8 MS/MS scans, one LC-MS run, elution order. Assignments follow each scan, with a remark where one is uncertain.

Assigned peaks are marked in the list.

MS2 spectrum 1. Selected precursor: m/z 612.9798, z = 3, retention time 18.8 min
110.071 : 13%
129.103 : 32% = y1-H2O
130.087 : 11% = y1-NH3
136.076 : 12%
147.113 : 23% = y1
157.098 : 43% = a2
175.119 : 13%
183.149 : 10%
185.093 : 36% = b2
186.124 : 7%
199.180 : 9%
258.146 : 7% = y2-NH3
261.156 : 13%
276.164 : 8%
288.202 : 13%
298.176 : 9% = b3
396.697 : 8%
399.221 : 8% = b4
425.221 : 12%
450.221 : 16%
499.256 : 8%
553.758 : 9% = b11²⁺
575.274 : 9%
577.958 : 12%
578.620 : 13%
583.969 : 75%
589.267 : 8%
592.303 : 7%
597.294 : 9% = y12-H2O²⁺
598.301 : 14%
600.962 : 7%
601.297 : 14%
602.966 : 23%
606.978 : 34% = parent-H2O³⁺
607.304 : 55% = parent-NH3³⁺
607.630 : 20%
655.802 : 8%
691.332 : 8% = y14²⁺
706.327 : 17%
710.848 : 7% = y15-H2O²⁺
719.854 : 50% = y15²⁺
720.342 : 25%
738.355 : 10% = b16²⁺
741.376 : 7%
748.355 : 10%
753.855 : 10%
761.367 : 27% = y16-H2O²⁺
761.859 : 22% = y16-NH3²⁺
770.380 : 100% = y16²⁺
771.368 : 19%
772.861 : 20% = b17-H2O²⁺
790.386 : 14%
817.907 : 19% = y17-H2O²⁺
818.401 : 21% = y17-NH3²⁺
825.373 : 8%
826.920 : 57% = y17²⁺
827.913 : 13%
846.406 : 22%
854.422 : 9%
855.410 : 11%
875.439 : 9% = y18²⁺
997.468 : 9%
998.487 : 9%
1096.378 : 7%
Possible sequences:
- SPLTGGIKEANAGGIASQK with a calcium ion in place of two protons (+37.947 Da) (unlocalised) - 0.40

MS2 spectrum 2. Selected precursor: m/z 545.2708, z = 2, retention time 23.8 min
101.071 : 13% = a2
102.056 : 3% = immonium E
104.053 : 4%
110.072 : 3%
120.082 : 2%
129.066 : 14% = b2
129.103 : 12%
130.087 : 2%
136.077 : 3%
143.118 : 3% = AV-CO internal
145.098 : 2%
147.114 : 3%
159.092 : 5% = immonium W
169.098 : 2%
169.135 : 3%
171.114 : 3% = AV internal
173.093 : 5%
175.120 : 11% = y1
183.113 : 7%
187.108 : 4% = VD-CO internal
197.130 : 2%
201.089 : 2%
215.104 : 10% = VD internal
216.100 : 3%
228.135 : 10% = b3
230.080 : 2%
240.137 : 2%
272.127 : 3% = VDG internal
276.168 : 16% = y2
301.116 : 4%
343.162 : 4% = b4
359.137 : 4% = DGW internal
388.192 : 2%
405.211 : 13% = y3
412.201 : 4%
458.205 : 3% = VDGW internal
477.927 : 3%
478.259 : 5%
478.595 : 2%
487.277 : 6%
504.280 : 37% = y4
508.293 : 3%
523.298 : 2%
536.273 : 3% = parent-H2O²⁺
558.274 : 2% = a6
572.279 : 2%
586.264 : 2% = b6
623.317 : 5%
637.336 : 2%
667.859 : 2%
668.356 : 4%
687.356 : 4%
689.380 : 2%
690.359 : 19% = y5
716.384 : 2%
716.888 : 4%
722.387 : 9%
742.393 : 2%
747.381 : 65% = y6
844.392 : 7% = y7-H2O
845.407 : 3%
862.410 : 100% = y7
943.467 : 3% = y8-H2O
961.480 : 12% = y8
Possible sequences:
- GAVDGWVETR - 0.75

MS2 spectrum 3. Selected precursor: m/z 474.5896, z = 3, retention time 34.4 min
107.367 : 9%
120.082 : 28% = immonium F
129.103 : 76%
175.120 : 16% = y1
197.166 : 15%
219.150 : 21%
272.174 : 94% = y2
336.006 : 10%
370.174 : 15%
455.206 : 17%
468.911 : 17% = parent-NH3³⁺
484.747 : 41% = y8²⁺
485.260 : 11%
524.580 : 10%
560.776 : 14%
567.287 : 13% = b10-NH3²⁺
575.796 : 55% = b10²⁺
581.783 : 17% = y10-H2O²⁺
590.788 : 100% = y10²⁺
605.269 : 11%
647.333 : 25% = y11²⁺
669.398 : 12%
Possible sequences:
- KLPDALFVIDPR plus a calcium ion in place of two protons (+37.947 Da), site not determined - 0.40

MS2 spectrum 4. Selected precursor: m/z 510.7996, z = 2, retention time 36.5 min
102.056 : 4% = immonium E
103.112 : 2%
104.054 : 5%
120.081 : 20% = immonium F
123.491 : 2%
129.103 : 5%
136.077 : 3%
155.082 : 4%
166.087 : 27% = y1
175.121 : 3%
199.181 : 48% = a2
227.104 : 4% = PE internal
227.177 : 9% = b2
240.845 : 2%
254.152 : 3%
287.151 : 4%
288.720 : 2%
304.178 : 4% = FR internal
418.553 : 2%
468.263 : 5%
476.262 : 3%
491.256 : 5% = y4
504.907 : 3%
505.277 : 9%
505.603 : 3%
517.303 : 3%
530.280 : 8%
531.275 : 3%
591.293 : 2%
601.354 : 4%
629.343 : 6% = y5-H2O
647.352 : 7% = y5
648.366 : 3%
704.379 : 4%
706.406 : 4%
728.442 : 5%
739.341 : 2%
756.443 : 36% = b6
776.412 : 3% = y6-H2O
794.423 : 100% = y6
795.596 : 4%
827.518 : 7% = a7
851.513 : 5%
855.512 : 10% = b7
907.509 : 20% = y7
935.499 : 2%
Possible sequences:
- LIFRPEVF - 0.99
Precursor error: +4.2 ppm
Matched intensity: 74%
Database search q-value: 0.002

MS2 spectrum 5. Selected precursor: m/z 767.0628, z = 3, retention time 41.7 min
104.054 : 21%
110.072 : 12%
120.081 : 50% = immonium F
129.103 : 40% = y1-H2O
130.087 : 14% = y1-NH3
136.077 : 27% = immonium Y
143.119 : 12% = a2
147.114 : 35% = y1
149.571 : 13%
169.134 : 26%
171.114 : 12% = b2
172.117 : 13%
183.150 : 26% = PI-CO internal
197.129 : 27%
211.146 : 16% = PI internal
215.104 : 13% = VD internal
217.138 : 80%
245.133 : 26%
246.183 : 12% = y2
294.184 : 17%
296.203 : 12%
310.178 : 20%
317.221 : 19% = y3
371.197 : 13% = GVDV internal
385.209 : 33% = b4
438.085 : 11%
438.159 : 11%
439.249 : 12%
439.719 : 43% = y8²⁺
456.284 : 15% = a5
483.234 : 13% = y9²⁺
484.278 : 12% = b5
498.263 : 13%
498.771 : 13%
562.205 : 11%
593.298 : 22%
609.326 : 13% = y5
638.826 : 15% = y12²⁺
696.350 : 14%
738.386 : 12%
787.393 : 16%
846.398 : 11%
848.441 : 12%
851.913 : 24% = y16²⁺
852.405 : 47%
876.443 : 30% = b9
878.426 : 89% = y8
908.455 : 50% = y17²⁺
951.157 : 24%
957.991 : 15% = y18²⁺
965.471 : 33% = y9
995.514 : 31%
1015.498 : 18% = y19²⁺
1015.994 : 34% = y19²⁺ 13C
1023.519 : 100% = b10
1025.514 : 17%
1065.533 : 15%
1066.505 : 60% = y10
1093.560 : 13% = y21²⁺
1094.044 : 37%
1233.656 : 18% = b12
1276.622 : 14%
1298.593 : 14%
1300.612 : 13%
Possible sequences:
- LGVDVIEAGFPITSPGDYEAVK and a sodium ion in place of a proton (+21.982 Da), position not fixed by the fragments - 0.90

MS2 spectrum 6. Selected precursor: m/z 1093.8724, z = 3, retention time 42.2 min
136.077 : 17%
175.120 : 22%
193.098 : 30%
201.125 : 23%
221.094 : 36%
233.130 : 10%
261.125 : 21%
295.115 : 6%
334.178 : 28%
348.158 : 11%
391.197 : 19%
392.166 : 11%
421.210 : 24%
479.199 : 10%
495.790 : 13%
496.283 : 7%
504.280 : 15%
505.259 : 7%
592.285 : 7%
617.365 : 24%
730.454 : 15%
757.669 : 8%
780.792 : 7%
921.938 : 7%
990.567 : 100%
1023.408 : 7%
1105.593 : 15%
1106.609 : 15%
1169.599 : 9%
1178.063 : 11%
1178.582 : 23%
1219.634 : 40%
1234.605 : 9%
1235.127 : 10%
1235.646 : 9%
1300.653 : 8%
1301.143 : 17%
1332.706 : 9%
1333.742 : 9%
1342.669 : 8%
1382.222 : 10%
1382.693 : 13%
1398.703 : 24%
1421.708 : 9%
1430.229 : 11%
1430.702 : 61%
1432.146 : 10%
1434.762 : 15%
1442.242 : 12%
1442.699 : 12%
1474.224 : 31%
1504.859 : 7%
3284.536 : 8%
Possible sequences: unknown

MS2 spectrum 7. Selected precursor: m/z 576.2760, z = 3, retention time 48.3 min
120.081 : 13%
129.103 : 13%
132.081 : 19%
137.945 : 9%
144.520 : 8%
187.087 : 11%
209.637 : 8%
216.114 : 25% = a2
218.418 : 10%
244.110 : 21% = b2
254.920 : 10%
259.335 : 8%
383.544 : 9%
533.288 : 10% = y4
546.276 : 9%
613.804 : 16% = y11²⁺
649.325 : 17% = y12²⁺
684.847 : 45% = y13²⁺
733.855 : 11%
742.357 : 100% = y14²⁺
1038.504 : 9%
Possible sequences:
- GWDAAVGAIEMANLMR with a sodium ion in place of a proton (+21.982 Da) (unlocalised) - 0.40

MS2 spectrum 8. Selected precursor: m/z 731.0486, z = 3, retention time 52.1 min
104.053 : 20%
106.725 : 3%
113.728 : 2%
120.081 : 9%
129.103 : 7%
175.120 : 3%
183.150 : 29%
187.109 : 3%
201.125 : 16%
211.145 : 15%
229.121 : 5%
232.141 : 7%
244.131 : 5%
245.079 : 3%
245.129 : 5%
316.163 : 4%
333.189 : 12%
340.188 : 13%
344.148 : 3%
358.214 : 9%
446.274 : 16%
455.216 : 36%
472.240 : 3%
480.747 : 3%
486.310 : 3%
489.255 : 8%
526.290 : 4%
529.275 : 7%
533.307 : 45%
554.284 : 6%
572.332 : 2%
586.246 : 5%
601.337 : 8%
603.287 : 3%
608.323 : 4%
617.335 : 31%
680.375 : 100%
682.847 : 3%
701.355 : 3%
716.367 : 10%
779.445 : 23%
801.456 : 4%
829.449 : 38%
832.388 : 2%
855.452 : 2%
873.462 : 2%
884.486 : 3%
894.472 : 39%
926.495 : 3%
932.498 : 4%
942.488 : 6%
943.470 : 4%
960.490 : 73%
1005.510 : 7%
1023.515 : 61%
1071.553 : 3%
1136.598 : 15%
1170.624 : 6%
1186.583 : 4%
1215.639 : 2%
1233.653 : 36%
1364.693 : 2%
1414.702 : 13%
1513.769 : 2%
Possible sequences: unidentified

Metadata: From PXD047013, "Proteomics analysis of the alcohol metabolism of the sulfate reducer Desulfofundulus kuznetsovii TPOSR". Sample: Desulfofundulus sp. TPOSR. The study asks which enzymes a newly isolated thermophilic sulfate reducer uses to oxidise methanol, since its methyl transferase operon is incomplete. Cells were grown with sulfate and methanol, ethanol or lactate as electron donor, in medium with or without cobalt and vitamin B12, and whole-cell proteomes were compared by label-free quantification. The sample: strain: TPOSR (DSM 110707); genome: GCF_011393055.1; material: cells; treatment: lactate (20 mM) as electron donor; time: mid-exponential phase. The digest was prepared with trypsin. How were the spectra acquired? On Orbitrap Exploris 480, using HCD.